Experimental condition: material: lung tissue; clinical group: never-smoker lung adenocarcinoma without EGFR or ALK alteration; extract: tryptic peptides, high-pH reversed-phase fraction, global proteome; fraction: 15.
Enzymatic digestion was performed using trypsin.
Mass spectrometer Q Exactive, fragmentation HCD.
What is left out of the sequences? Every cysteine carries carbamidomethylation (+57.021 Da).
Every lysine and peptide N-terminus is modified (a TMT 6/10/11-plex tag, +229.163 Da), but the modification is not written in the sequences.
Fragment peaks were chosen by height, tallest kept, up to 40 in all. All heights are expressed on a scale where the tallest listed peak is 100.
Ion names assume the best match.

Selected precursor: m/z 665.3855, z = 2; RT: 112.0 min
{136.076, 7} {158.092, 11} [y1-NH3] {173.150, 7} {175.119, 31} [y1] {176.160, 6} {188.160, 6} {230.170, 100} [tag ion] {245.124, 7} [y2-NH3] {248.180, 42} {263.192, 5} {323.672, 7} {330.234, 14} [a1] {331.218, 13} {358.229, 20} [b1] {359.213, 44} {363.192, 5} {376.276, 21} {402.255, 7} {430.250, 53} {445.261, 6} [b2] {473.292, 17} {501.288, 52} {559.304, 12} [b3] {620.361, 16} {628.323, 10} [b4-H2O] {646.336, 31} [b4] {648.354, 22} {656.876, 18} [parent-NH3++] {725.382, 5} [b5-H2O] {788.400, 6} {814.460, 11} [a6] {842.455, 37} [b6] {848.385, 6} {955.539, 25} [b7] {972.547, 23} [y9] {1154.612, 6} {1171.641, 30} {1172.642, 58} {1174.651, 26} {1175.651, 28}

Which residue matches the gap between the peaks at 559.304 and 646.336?
Taking the difference yields 87.032, in agreement with serine (S), residue mass 87.032.

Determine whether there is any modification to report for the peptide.
No, there is none to report.

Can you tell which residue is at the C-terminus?
That is arginine (R).

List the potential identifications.
#1 QSNSPVLLSR | 99%